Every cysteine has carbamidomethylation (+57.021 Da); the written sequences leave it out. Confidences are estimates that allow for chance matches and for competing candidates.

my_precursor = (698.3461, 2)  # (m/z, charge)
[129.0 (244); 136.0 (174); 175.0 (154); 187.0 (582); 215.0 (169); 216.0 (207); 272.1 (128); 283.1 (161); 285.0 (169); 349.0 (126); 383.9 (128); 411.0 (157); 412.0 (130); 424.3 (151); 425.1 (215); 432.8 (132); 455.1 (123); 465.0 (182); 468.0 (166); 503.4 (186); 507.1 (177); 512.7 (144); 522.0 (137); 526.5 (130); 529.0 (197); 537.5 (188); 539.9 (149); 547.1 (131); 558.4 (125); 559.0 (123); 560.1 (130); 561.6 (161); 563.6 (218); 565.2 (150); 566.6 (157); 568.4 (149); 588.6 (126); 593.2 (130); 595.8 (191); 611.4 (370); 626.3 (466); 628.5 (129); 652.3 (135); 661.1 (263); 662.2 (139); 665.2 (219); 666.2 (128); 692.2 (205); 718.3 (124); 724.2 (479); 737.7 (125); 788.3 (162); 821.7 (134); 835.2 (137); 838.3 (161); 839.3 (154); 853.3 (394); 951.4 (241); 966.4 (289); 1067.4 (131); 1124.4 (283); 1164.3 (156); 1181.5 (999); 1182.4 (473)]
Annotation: y1 +R 175.0, y3 +YS 425.1, y6 +NNA 724.2, y7 +E 853.3, y8 +L 966.4, y9 +T 1067.4, y10 +G 1124.4, y11 +G 1181.5, b2 +TL 215.0, b3 +G 272.1, y5-NH3 593.2, a2 187.0, immonium Y 136.0, y11 iso1 1182.4
Top hit: TLGGTLENNAYSR
Match probability: 99%
Molecular formula: C58H94N18O22; Calculated mass: 1394.6790 Da; Matched intensity: 35%; Cleavages seen: 8 of 12; Taxon: Trichodesmium erythraeum; Measured neutral mass: 1394.678 Da; Residues whose order the peaks leave open: T1-L2, N8-A10, Y11-S12

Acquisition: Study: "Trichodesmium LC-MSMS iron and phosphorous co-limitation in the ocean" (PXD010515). Material from Trichodesmium erythraeum IMS101 was analysed. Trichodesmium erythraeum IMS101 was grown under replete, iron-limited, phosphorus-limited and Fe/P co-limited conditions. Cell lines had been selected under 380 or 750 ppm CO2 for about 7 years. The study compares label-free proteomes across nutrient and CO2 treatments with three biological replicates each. Recorded for this sample: strain: IMS101. The protease here was trypsin. Recorded on Orbitrap Fusion. Fragment tolerance: 0.5 m/z.